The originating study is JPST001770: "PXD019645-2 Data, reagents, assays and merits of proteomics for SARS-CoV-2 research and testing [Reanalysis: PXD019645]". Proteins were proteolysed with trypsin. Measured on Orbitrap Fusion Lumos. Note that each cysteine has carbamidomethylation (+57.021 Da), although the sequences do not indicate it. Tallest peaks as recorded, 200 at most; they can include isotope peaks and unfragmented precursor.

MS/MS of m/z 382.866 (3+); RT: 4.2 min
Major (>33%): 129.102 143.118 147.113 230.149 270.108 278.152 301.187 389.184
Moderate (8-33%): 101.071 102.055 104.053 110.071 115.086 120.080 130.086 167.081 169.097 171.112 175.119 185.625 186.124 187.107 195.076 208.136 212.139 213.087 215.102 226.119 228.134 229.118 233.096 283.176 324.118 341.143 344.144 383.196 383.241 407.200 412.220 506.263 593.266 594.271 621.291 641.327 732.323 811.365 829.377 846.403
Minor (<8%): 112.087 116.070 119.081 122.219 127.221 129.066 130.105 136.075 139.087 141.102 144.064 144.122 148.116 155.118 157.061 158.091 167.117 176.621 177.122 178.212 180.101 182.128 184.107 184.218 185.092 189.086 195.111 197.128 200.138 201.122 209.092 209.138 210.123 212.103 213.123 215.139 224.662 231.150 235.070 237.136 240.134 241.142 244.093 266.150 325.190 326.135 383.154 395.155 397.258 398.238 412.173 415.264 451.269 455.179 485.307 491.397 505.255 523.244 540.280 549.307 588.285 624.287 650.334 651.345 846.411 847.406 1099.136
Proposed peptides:
* TKAPQDVEMK (99%)
Mods: none
Theoretical neutral mass: 1145.5751 Da
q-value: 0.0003
Residues the ladder does not order: T1-K2
Interpreted peaks: 101.071 = immonium Q | 102.055 = immonium E | 104.053 = immonium M | 129.102 = y_1-H2O | 130.086 = y_1-NH3 | 130.105 = y_1-H2O M+1 | 147.113 = y_1 | 148.116 = y_1 M+1 | 212.139 = b_2-H2O | 213.123 = b_2-NH3 | 230.149 = b_2 | 231.150 = b_2 M+1 | 278.152 = y_2 | 283.176 = b_3-H2O | 301.187 = b_3 | 326.135 = DVE-H2O internal | 341.143 = PQD internal | 344.144 = DVE internal | 389.184 = y_3-H2O | 398.238 = b_4 | 407.200 = y_3 | 506.263 = y_4 | 621.291 = y_5 | 641.327 = b_6 | 732.323 = y_6-NH3 | 829.377 = y_7-NH3 | 846.403 = y_7 | 847.406 = y_7 M+1